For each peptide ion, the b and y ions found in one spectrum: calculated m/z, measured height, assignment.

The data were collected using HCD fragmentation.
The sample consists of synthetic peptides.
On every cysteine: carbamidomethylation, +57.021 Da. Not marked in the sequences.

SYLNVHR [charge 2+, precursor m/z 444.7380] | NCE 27
175.119	14	y1
251.103	43	b2
263.148	2	y4++
312.178	16	y2
319.690	29	y5++
364.187	5	b3
401.222	15	y6++
411.246	17	y3
478.230	3	b4
525.289	66	y4
577.298	2	b5
638.373	100	y5
714.357	2	b6
801.437	2	y6

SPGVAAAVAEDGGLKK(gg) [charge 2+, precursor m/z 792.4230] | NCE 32
185.092	18	b2
242.114	72	b3
261.156	28	y1
341.182	45	b4
389.251	49	y2
412.219	37	b5
483.256	23	b6
502.335	11	y3
554.293	32	b7
559.356	9	y4
616.378	45	y5
653.362	19	b8
724.399	5	b9
731.405	29	y6
748.907	12	y15++
860.447	29	y7
931.484	90	y8
968.468	3	b11
1030.553	59	y9
1101.590	68	y10
1172.627	68	y11
1243.664	100	y12
1342.733	6	y13
1399.754	18	y14

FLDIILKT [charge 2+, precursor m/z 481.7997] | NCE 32
120.066	12	y1
248.160	84	y2
261.160	62	b2
361.245	44	y3
376.187	67	b3
474.329	30	y4
489.271	20	b4
587.413	20	y5
602.355	10	b5
702.440	100	y6
815.524	43	y7

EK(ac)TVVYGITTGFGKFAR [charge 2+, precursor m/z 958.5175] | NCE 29
175.119	8	y1
300.155	43	b2
401.203	33	b3
500.271	27	b4
599.340	11	b5
782.431	12	y7
883.478	12	y8
984.526	67	y9
1097.610	12	y10
1154.632	100	y11
1317.695	99	y12
1416.763	36	y13

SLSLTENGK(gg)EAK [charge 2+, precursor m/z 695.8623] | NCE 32
147.113	14	y1
201.123	57	b2
218.150	9	y2
288.155	31	b3
347.193	16	y3
495.746	11	y8++
589.330	12	y4
595.804	6	y10++
646.352	24	y5
760.395	39	y6
889.437	49	y7
990.485	100	y8
1103.569	29	y9
1173.575	6	b10
1190.601	54	y10

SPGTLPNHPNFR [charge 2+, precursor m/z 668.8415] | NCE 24
175.119	3	y1
185.092	4	b2
242.114	3	b3
322.187	1	y2
343.161	15	b4
436.230	1	y3
441.222	14	y7++
456.245	37	b5
497.764	11	y8++
533.283	30	y4
548.288	7	y9++
576.799	42	y10++
625.325	18	y11++
667.341	3	b7
670.342	8	y5
784.385	4	y6
804.400	14	b8
881.438	100	y7
994.522	10	y8
1095.569	3	y9
1152.591	7	y10
1162.564	2	b11